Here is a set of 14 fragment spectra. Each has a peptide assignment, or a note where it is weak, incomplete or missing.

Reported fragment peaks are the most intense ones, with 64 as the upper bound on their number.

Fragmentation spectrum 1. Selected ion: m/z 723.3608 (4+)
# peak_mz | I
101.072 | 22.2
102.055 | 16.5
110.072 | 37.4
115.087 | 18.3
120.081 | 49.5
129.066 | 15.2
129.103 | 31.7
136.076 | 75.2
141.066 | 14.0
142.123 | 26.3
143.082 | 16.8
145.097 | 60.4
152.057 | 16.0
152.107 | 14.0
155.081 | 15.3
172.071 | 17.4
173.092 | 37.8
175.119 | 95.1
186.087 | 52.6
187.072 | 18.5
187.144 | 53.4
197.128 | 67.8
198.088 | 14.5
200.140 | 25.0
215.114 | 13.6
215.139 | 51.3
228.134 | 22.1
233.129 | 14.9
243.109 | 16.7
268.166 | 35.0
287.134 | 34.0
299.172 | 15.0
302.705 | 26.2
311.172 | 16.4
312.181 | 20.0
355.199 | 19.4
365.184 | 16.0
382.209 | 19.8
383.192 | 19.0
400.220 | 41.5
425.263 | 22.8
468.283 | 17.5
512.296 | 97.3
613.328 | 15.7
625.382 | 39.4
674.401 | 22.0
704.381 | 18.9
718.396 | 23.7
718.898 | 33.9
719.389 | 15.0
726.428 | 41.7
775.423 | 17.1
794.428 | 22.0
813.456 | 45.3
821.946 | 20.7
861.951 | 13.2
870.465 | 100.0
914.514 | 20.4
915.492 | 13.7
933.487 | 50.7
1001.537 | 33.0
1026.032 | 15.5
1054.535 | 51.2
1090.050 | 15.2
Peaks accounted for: 175.119 y1; 312.181 y2; 425.263 y3; 512.296 y4; 625.382 y5; 726.428 y6; 813.456 y7; 914.514 y8; 1001.537 y9; 821.946 y14++; 870.465 y15++; 215.139 b2; 400.220 b4; 355.199 y6-NH3++; 861.951 y15-NH3++; 933.487 y17-H3PO4++; 1026.032 y20-H3PO4++; 1054.535 y21-H3PO4++; 1090.050 y22-H3PO4++; 197.128 b2-H2O; 268.166 b3-H2O; 382.209 b4-H2O; 383.192 b4-NH3; 187.144 a2; 129.066 internal AG; 145.097 internal TA-CO; 155.081 internal TA-H2O; 172.071 internal GGG; 173.092 internal TA; 186.087 internal AN; 200.140 internal NL-CO; 228.134 internal NL; 243.109 internal AGGG; 287.134 internal TAN; 299.172 internal ANL; 101.072 imm. Q; 110.072 imm. H; 136.076 imm. Y
Best match: LTANLTAGGGAGS[+79.9663]PPRQPYSTSTISLHR
Confidence: 99%
From protein: non-specific serine/threonine protein kinase (stk-38, Q7SBC1) | Precursor neutral mass: 2889.414 Da

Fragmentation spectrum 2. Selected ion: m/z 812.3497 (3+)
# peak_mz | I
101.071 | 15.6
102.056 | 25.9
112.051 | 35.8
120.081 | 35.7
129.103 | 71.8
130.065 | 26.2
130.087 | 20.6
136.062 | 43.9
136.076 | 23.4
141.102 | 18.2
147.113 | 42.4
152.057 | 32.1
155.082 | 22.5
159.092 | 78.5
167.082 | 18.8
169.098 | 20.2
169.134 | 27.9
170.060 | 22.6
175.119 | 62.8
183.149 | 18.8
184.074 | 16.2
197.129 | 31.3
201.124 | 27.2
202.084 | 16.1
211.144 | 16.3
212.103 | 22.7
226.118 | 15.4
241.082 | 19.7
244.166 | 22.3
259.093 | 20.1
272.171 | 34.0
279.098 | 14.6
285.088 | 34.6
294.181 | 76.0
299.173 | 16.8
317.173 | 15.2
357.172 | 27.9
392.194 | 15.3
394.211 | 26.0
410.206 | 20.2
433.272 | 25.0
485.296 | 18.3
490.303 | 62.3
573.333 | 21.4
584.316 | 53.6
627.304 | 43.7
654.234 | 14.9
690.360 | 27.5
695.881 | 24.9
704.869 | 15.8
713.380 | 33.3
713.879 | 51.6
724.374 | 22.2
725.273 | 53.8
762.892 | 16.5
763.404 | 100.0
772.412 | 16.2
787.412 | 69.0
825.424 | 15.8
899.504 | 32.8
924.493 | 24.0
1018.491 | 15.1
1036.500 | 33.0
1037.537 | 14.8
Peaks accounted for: 175.119 y1; 485.296 y4; 433.272 y8++; 573.333 y11-H3PO4++; 695.881 y14-H3PO4++; 1018.491 y19-H3PO4++; 102.056 imm. E; 159.092 imm. W
Best match: WDEEEEESSAPNS[+79.9663]PVLAPGRR
Confidence: 85%
From protein: Eukaryotic translation initiation factor 3 subunit J (hcr-1, Q7S931) | Precursor neutral mass: 2434.027 Da

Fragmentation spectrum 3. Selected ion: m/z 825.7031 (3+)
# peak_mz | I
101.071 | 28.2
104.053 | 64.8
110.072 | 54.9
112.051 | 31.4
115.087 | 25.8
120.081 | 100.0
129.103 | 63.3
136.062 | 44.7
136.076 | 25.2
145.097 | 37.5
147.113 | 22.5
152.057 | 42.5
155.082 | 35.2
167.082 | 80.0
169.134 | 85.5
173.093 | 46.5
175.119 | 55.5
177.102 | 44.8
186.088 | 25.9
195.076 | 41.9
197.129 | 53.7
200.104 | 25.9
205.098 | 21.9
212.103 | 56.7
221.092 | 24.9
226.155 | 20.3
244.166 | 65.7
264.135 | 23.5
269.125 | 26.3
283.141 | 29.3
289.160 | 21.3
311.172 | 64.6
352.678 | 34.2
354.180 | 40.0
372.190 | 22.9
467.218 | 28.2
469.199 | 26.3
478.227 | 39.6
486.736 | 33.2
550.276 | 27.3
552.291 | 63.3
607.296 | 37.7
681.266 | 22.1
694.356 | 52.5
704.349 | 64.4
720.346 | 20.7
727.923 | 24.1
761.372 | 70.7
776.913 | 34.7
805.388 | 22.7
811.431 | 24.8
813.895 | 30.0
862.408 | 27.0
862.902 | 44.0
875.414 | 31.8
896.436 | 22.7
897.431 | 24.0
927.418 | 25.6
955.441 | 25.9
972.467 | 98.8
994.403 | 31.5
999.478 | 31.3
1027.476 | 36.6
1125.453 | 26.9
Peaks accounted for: 147.113 y1; 244.166 y2; 927.418 y9; 805.388 y16++; 681.266 b6; 469.199 b9++; 994.403 b10; 1125.453 b11; 129.103 y1-H2O; 226.155 y2-H2O; 896.436 b10-H3PO4; 1027.476 b11-H3PO4; 101.071 imm. Q; 104.053 imm. M
Best match: RQSS[+79.9663]AAGQAGMPVNLSGTGLTS[+79.9663]PK
Confidence: 25%
Lower-ranked matches: RQS[+79.9663]SAAGQAGMPVNLSGTGLTS[+79.9663]PK (prob. 15%); RQSS[+79.9663]AAGQAGMPVNLS[+79.9663]GTGLTSPK (prob. 15%); RQS[+79.9663]SAAGQAGMPVNLS[+79.9663]GTGLTSPK (prob. 10%)
The site of the modification is ambiguous.
Precursor neutral mass: 2474.087 Da

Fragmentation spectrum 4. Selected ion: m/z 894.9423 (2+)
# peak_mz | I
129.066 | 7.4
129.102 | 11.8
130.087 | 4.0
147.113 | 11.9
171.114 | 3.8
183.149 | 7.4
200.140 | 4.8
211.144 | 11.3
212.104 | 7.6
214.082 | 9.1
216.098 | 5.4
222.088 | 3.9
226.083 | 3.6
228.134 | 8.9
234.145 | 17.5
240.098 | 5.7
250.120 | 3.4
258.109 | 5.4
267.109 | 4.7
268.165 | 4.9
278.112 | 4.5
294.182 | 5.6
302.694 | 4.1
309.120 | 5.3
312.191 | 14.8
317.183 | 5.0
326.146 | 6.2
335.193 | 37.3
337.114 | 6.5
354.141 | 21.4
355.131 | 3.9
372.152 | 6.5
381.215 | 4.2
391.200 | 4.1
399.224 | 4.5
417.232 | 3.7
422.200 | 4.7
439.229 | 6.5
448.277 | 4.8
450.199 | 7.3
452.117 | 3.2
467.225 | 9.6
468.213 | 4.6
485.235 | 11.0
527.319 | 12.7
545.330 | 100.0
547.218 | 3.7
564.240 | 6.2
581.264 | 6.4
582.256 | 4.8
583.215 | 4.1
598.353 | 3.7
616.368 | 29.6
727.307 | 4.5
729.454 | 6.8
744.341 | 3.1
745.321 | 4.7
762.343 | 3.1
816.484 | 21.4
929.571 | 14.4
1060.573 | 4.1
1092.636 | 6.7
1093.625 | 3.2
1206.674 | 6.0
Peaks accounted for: 147.113 y1; 234.145 y2; 335.193 y3; 448.277 y4; 545.330 y5; 616.368 y6; 729.454 y7; 816.484 y8; 929.571 y9; 1092.636 y10; 1206.674 y11; 583.215 b5; 129.102 y1-H2O; 130.087 y1-NH3; 317.183 y3-H2O; 527.319 y5-H2O; 598.353 y6-H2O; 258.109 b3-H3PO4; 372.152 b4-H3PO4; 452.117 b4-H2O; 485.235 b5-H3PO4; 762.343 b7-H3PO4; 183.149 internal PL-CO; 200.140 internal NL-CO; 211.144 internal PL; 216.098 internal TN; 228.134 internal NL; 250.120 internal NY-CO; 278.112 internal NY; 294.182 internal PLT-H2O; 312.191 internal PLT; 391.200 internal LNY; 399.224 internal PLTS
Best match: SS[+79.9663]TNLNYLSLAPLTSK
Confidence: 50%
Lower-ranked matches: SST[+79.9663]NLNYLSLAPLTSK (prob. 30%); S[+79.9663]STNLNYLSLAPLTSK (prob. 15%)
The site of the modification is ambiguous.
From protein: Uncharacterized protein (NCU01487, Q7RXU5) | Precursor neutral mass: 1787.870 Da

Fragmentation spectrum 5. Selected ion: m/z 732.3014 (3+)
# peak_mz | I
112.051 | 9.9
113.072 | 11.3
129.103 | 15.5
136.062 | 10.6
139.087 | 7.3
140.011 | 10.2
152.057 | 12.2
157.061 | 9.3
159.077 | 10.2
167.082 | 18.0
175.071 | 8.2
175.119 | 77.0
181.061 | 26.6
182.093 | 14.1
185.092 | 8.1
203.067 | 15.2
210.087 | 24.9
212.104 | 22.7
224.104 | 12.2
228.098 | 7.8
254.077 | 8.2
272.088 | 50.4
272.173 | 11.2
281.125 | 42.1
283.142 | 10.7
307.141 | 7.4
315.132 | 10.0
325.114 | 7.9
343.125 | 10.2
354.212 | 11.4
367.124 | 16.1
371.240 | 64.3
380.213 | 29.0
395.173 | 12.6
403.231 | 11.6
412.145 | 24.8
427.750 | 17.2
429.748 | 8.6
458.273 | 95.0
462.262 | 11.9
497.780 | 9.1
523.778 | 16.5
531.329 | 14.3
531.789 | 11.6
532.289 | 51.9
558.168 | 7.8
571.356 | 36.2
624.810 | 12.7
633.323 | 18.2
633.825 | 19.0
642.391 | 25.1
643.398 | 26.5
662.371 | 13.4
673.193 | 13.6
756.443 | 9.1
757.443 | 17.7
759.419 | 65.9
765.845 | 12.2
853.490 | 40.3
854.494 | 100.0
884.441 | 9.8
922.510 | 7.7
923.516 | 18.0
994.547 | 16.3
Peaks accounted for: 175.119 y1; 403.231 y3; 531.329 y4; 662.371 y5; 759.419 y6; 380.213 y6++; 429.748 y7++; 765.845 y13++
Best match: ATS[+79.9663]PNNPDDDDDVPMKVER
Confidence: 75%
Lower-ranked matches: AT[+79.9663]SPNNPDDDDDVPMKVER (prob. 15%)
The site of the modification is ambiguous.
From protein: Chromatin-remodeling ATPase INO80 (crf2-1, Q872I5) | Precursor neutral mass: 2193.882 Da

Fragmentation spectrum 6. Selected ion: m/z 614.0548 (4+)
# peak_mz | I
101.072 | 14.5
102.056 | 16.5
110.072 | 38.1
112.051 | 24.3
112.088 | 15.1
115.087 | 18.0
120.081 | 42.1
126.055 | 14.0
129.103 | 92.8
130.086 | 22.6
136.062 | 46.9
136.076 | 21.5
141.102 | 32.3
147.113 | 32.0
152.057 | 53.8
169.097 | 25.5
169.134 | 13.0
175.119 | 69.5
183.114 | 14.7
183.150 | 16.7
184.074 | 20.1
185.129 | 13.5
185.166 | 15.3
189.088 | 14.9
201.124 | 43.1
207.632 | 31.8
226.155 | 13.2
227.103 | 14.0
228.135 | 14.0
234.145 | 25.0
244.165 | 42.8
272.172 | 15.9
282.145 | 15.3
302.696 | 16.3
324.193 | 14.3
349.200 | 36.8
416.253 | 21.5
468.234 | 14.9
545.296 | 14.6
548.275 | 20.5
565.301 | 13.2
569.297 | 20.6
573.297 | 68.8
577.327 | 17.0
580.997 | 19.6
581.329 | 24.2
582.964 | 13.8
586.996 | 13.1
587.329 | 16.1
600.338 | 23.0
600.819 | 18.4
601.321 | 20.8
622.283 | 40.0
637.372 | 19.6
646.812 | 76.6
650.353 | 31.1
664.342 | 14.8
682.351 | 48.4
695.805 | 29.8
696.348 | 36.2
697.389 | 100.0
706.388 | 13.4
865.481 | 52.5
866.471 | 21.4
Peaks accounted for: 147.113 y1; 416.253 y4; 600.338 y6; 697.389 y7; 349.200 y7++; 865.481 y9; 622.283 b12++; 695.805 b13++; 129.103 y1-H2O; 130.086 y1-NH3; 573.297 b12-H3PO4++; 646.812 b13-H3PO4++; 696.348 b14-H3PO4++; 101.072 a2; 282.145 internal PPS; 102.056 imm. E; 112.088 imm. R-NH3
Best match: AGSRERPS[+79.9663]PPAGM[+15.9949]VVPAPPSPATK
Confidence: 80%
Lower-ranked matches: AGS[+79.9663]RERPSPPAGM[+15.9949]VVPAPPSPATK (prob. 10%)
The site of the modification is ambiguous.
From protein: Uncharacterized protein (NCU02972, Q1K949) | Precursor neutral mass: 2452.190 Da

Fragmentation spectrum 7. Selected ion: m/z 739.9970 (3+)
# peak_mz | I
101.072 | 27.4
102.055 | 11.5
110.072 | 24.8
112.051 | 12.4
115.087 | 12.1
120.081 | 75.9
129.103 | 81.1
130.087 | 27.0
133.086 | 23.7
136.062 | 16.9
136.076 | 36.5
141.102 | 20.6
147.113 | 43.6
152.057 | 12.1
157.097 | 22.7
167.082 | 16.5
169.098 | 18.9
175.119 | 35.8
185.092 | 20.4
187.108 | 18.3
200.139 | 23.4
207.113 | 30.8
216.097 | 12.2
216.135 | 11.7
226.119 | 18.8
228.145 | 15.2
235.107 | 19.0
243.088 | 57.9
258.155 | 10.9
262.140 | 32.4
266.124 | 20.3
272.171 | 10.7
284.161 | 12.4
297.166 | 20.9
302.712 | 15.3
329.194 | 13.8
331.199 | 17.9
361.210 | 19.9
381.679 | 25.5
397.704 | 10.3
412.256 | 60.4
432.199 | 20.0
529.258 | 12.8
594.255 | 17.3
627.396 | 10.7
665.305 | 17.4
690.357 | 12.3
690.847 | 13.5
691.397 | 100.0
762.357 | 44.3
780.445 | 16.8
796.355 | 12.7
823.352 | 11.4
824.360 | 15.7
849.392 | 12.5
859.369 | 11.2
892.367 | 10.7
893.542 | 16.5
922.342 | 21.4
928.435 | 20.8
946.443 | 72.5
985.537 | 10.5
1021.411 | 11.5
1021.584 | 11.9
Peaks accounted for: 175.119 y1; 665.305 y7; 762.357 y8; 381.679 y8++; 849.392 y9; 946.443 y10; 266.124 b2; 823.352 b7; 928.435 y10-H2O; 432.199 b4-H3PO4; 529.258 b5-H3PO4; 892.367 b8-H2O; 216.097 internal AGS; 226.119 internal PAG; 284.161 internal PVS; 101.072 imm. Q; 110.072 imm. H; 120.081 imm. F
Best match: HQPS[+79.9663]PPVSFSQPSPAGSMGSR
Confidence: 99%
From protein: Nudix hydrolase domain-containing protein (NCU07889, Q7SB05) | Precursor neutral mass: 2216.969 Da

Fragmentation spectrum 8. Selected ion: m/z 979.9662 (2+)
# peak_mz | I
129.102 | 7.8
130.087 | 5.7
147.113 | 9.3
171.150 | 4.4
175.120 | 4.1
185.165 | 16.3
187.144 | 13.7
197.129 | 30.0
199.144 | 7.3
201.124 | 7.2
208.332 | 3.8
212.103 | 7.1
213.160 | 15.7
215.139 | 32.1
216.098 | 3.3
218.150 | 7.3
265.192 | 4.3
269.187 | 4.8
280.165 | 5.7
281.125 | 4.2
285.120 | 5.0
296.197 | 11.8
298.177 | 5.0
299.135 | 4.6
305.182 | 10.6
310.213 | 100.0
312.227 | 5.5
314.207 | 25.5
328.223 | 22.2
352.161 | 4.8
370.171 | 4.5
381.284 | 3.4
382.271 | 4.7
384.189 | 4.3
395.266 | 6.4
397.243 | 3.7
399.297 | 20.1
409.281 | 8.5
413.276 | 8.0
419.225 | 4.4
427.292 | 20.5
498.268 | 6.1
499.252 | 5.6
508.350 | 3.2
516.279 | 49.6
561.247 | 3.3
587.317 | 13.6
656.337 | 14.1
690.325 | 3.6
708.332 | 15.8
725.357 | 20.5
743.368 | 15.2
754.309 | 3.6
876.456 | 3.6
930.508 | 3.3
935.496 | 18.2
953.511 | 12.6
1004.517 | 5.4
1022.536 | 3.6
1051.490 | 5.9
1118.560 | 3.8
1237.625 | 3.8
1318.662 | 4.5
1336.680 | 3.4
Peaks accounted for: 147.113 y1; 218.150 y2; 305.182 y3; 419.225 y4; 516.279 y5; 587.317 y6; 754.309 y7; 1051.490 y10; 215.139 b2; 328.223 b3; 427.292 b4; 129.102 y1-H2O; 130.087 y1-NH3; 201.124 y2-NH3; 498.268 y5-H2O; 499.252 y5-NH3; 656.337 y7-H3PO4; 743.368 y8-H3PO4; 953.511 y10-H3PO4; 197.129 b2-H2O; 310.213 b3-H2O; 409.281 b4-H2O; 508.350 b5-H2O; 187.144 a2; 399.297 a4; 171.150 internal VV-CO; 185.165 internal LV-CO; 199.144 internal VV; 212.103 internal PN; 213.160 internal LV; 216.098 internal TN; 280.165 internal PLS-H2O; 281.125 internal PNS-H2O; 296.197 internal TLV-H2O; 298.177 internal PLS; 299.135 internal PNS; 312.227 internal LVV; 314.207 internal TLV; 370.171 internal APNS; 413.276 internal TLVV
Best match: LTLVVTNS[+79.9663]PLSS[+79.9663]APNSAK
Confidence: 55%
Lower-ranked matches: LTLVVT[+79.9663]NSPLSS[+79.9663]APNSAK (prob. 40%)
The site of the modification is ambiguous.
From protein: Uncharacterized protein (NCU07192, Q1K5V2) | Precursor neutral mass: 1957.918 Da

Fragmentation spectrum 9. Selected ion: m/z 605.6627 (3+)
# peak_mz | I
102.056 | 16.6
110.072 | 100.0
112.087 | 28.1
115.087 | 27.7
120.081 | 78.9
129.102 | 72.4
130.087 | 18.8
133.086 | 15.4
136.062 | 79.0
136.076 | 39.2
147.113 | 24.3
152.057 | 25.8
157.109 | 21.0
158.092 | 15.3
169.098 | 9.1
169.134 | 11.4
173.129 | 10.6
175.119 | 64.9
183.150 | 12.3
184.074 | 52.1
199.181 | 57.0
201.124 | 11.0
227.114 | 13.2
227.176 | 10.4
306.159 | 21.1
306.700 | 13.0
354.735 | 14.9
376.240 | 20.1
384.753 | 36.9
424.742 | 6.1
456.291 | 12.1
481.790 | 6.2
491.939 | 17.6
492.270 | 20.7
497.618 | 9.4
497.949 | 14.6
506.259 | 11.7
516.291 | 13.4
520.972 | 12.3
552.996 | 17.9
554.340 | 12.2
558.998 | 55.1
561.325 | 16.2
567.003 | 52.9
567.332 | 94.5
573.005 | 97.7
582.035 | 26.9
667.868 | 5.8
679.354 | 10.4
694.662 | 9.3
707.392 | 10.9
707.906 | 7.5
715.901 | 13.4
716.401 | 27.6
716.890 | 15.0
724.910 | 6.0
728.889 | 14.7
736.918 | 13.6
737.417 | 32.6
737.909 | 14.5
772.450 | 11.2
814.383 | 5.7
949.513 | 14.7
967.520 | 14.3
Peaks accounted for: 175.119 y1; 456.291 y4; 306.700 y5++; 384.753 y6++; 227.176 b2; 728.889 b12++; 157.109 y1-H2O; 158.092 y1-NH3; 376.240 y6-NH3++; 481.790 y8-H2O++; 737.417 b7-H3PO4; 949.513 b9-H3PO4; 199.181 a2; 573.005 p-H3PO4+++; 112.087 imm. R-NH3
Best match: ILPTRSS[+79.9663]PDRRPLAR
Confidence: 40%
Lower-ranked matches: ILPTRS[+79.9663]SPDRRPLAR (prob. 30%); ILPT[+79.9663]RSSPDRRPLAR (prob. 25%)
The site of the modification is ambiguous.
From protein: Spc7 kinetochore protein domain-containing protein (NCU03103, Q7SFZ1) | Precursor neutral mass: 1813.966 Da

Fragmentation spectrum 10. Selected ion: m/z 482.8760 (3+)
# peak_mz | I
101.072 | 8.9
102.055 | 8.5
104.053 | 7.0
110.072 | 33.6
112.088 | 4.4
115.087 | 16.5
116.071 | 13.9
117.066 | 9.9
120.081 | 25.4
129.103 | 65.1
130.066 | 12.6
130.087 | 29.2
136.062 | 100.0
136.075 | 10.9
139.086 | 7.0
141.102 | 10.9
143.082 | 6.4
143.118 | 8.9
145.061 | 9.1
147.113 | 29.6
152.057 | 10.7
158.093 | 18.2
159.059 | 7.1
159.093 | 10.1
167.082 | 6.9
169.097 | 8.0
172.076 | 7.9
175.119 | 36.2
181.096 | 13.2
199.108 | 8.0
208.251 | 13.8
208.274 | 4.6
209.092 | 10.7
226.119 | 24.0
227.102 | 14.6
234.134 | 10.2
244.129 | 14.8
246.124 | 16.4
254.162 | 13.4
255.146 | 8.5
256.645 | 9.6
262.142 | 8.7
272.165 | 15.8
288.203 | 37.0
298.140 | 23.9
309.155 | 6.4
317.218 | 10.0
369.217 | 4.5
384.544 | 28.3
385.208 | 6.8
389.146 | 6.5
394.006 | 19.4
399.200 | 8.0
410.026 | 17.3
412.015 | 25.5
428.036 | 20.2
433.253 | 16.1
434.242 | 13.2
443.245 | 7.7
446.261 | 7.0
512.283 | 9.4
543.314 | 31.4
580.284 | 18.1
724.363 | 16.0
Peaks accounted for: 147.113 y1; 317.218 y3; 446.261 y4; 543.314 y5; 145.061 b2; 129.103 y1-H2O; 130.087 y1-NH3; 389.146 b4-H2O; 117.066 a2; 102.055 imm. E; 120.081 imm. F
Best match: GSFDKS[+79.9663]SDPEAVK
Confidence: 40%
Lower-ranked matches: GSFDKSS[+79.9663]DPEAVK (prob. 40%); GS[+79.9663]FDKSSDPEAVK (prob. 15%)
The site of the modification is ambiguous.
From protein: Methionine permease (NCU04942, Q7S3S5) | Precursor neutral mass: 1445.606 Da

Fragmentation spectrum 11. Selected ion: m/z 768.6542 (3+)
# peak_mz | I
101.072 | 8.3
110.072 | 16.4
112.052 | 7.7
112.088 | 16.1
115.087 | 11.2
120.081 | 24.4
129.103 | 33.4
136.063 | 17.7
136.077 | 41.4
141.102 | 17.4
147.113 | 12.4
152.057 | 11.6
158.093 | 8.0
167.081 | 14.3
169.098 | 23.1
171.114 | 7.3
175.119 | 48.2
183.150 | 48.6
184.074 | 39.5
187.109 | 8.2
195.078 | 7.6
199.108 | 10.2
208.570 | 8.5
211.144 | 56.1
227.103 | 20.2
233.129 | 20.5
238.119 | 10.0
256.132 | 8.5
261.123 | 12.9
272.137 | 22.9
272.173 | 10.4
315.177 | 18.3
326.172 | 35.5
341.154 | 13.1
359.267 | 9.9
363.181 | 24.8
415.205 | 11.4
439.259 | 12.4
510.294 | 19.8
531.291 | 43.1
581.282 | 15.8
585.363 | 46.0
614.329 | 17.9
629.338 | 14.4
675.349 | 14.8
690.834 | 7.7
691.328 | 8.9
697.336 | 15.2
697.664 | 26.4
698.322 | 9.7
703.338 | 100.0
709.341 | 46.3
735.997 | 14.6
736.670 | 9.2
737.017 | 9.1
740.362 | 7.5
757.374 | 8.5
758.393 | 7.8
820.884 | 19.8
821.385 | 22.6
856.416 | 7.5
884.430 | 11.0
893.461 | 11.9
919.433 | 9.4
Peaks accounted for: 175.119 y1; 629.338 y7; 315.177 y7++; 272.137 b2; 158.093 y1-NH3; 884.430 y19-H3PO4++; 341.154 b3-H3PO4; 735.997 p-H3PO4+++; 110.072 imm. H; 112.088 imm. R-NH3; 136.077 imm. Y
Best match: RDS[+79.9663]HGS[+79.9663]WYAGAGGGRPSGAAAR
Confidence: 35%
Lower-ranked matches: RDS[+79.9663]HGSWY[+79.9663]AGAGGGRPSGAAAR (prob. 20%)
The site of the modification is ambiguous.
Precursor neutral mass: 2302.941 Da

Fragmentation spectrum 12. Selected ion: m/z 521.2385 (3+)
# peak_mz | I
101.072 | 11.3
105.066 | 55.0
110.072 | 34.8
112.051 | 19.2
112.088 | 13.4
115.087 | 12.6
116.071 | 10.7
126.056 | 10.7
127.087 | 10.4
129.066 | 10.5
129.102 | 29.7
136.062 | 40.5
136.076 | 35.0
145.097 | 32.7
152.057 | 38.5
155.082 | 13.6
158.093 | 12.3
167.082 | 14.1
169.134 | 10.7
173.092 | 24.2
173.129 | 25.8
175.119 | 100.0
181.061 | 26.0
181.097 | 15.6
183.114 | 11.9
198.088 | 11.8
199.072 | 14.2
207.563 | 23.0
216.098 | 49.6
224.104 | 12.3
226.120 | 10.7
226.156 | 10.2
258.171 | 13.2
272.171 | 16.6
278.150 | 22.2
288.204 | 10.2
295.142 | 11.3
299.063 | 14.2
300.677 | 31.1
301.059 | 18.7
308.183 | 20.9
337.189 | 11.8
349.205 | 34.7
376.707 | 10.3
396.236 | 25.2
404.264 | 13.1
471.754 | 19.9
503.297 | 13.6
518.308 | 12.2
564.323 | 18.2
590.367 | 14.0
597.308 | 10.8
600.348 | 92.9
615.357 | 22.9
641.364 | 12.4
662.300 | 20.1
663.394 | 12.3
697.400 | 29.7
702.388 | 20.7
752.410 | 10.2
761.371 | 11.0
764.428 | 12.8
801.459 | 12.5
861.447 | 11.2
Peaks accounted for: 175.119 y1; 503.297 y4; 600.348 y5; 300.677 y5++; 697.400 y6; 349.205 y6++; 129.066 b2; 216.098 b3; 158.093 y1-NH3; 198.088 b3-H2O; 295.142 b4-H2O; 101.072 a2; 112.088 imm. R-NH3
Best match: AGSPQDGAT[+79.9663]PPVTQR
Confidence: 70%
Lower-ranked matches: AGS[+79.9663]PQDGATPPVTQR (prob. 15%)
The site of the modification is ambiguous.
From protein: SWI-SNF complex subunit (snf5, Q7RXT7) | Precursor neutral mass: 1560.694 Da

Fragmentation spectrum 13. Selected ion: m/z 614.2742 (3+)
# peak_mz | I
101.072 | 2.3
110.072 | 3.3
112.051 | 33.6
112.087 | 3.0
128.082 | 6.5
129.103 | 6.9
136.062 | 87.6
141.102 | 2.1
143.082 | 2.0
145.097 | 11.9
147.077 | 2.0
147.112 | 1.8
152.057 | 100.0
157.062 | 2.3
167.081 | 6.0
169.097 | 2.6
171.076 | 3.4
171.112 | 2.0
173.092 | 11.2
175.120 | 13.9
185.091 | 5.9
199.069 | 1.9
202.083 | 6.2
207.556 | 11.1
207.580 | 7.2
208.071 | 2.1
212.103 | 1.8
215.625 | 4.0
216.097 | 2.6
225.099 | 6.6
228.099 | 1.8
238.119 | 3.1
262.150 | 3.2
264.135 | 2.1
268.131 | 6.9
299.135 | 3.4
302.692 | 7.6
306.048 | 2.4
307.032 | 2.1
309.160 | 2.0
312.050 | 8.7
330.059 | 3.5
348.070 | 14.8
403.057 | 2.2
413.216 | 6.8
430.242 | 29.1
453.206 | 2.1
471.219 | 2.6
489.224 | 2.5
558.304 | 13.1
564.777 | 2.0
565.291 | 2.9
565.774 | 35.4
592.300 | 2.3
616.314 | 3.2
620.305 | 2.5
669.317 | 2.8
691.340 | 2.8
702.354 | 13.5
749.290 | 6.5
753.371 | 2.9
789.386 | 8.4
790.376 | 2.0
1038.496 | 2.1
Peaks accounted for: 175.120 y1; 262.150 y2; 430.242 y4; 215.625 y4++; 558.304 y6; 702.354 y8; 789.386 y9; 173.092 b2; 413.216 y4-NH3; 471.219 b5-H3PO4; 669.317 b7-H3PO4; 749.290 b7-H2O; 145.097 a2; 202.083 internal SGG; 101.072 imm. Q; 112.087 imm. R-NH3
Best match: TASQT[+79.9663]PTPSTSSGGAPASR
Confidence: 45%
Lower-ranked matches: TASQTPT[+79.9663]PSTSSGGAPASR (prob. 45%); TAS[+79.9663]QTPTPSTSSGGAPASR (prob. 5%)
The site of the modification is ambiguous.
From protein: non-specific serine/threonine protein kinase (stk-10, V5IQP2) | Precursor neutral mass: 1839.801 Da

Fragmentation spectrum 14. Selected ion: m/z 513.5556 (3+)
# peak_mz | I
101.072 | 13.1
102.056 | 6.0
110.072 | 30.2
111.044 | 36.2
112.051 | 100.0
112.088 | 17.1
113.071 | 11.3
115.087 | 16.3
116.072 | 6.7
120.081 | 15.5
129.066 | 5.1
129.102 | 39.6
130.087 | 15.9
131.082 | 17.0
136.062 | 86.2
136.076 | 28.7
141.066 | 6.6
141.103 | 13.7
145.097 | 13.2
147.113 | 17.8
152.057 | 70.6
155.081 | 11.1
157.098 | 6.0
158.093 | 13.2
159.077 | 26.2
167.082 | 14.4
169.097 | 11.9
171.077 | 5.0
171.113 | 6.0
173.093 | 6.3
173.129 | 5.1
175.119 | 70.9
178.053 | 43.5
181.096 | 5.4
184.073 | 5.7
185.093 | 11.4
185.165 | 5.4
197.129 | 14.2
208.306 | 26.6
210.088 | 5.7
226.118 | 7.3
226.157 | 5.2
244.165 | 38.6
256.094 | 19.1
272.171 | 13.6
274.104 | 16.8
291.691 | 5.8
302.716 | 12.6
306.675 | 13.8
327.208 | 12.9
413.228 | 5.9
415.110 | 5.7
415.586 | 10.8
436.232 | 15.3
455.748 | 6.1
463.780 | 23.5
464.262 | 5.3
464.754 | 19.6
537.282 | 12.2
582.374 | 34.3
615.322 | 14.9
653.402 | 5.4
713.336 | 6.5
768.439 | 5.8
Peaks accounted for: 175.119 y1; 436.232 y4; 537.282 y5; 159.077 b2; 158.093 y1-NH3; 141.066 b2-H2O; 131.082 a2; 101.072 imm. Q; 112.088 imm. R-NH3; 120.081 imm. F
Best match: ASSVSSQSS[+79.9663]TTGGFR
Confidence: 25%
Lower-ranked matches: ASSVSSQS[+79.9663]STTGGFR (prob. 20%); ASSVS[+79.9663]SQSSTTGGFR (prob. 15%); ASSVSS[+79.9663]QSSTTGGFR (prob. 10%)
The site of the modification is ambiguous.
Precursor neutral mass: 1537.645 Da

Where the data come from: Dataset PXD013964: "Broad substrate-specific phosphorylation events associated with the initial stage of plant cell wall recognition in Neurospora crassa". Species sampled: Neurospora crassa. Protease used: trypsin. Analysis was carried out on Q Exactive.